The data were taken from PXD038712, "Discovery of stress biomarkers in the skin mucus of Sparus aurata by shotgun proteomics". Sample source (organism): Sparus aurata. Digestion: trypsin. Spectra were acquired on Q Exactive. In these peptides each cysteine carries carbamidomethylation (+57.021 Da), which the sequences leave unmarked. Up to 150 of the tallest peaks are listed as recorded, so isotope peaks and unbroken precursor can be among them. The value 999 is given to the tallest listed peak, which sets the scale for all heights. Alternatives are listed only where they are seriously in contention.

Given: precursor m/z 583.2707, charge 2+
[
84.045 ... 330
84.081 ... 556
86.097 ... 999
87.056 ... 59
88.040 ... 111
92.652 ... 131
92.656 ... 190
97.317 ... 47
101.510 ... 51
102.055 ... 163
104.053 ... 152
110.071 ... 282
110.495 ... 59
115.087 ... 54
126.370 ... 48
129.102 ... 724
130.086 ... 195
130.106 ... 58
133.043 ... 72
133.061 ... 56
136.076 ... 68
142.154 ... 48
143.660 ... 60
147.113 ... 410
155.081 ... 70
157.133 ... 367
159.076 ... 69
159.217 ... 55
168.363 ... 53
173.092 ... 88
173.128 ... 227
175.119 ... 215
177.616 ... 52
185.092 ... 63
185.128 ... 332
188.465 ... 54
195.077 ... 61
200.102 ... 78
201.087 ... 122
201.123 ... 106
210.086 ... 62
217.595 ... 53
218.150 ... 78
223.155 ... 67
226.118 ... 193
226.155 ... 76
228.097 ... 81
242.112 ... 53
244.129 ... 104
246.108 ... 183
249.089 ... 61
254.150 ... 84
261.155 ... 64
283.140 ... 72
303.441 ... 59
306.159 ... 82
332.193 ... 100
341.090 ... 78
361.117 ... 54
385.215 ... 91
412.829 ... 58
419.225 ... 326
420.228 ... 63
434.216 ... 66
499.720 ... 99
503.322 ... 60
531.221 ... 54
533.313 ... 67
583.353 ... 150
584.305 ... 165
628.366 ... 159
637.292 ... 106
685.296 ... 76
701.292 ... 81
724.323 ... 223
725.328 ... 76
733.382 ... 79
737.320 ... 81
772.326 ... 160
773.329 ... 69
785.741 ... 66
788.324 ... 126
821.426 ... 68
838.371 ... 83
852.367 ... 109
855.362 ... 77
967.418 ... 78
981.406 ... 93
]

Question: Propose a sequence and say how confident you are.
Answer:
1) LAECCISANK - 99%

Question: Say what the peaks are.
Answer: 86.10 -> L/I immonium, 129.10 -> y1-H2O, 84.08 -> K-NH3 immonium, 147.11 -> y1, 157.13 -> a2, 185.13 -> b2, 84.05 -> E-H2O immonium, 419.23 -> y4, 130.09 -> y1-NH3, 102.06 -> E immonium, 852.37 -> y7, 244.13 -> y2-NH3, 332.19 -> y3, 981.41 -> y8, 133.04 -> C(cam) immonium, 261.16 -> y2, 420.23 -> y4 13C, 87.06 -> N immonium, 130.11 -> y1-H2O 13C, 361.12 -> int. AEC
Likely co-fragmented peptide: SLETSSEMQR, 2+, precursor 584.27. Ions: 175.12 -> y1, 201.12 -> b2, 434.22 -> y3, 737.32 -> y6, 838.37 -> y7, 967.42 -> y8